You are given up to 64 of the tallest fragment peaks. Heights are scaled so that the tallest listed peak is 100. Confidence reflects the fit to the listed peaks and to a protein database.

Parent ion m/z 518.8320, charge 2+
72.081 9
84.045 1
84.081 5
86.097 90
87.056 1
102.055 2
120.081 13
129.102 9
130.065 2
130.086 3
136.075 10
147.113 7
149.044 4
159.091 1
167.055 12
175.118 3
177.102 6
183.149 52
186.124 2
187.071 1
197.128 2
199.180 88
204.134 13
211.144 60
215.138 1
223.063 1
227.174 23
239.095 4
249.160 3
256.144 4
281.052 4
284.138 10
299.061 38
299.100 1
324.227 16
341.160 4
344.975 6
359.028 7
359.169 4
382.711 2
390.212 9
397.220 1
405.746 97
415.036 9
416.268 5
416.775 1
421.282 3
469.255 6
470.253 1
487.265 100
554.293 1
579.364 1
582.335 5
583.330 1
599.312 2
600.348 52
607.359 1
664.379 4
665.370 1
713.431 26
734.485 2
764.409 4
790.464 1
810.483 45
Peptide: LLPLLPWGK
Chance of being right: 0.99
Chemical formula: C53H85N11O10
Calculated mass: 1035.6481 Da
Intensity explained: 81%
Bonds covered: 7 of 8
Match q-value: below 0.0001
Residues whose order the peaks leave open: none
Ions assigned:
72.081 9 ?
84.045 1 ?
84.081 5 Imm-K-NH3
86.097 90 Imm-L/I
87.056 1 ?
102.055 2 ?
120.081 13 ?
129.102 9 y_1-H2O
130.065 2 ?
130.086 3 y_1-NH3
136.075 10 ?
147.113 7 y_1
149.044 4 ?
159.091 1 Imm-W
167.055 12 ?
175.118 3 ?
177.102 6 ?
183.149 52 internal LP-CO
186.124 2 y_2-H2O
187.071 1 ?
197.128 2 ?
199.180 88 a_2
204.134 13 y_2
211.144 60 internal LP
215.138 1 ?
223.063 1 ?
227.174 23 b_2
239.095 4 ?
249.160 3 ?
256.144 4 internal PW-CO
281.052 4 ?
284.138 10 internal PW
299.061 38 ?
299.100 1 ?
324.227 16 b_3
341.160 4 internal PWG
344.975 6 ?
359.028 7 ?
359.169 4 ?
382.711 2 ?
390.212 9 y_3
397.220 1 internal LPW
405.746 97 y_7 2+
415.036 9 ?
416.268 5 ?
416.775 1 ?
421.282 3 internal PLLP
469.255 6 y_4-H2O
470.253 1 ?
487.265 100 y_4
554.293 1 ?
579.364 1 ?
582.335 5 ?
583.330 1 ?
599.312 2 ?
600.348 52 y_5
607.359 1 internal PLLPW
664.379 4 internal PLLPWG
665.370 1 ?
713.431 26 y_6
734.485 2 ?
764.409 4 ?
790.464 1 ?
810.483 45 y_7

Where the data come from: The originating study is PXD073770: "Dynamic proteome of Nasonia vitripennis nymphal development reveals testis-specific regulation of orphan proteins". Sampled organism(s): Nasonia vitripennis. The protease here was trypsin. Acquisition instrument: Q Exactive HF.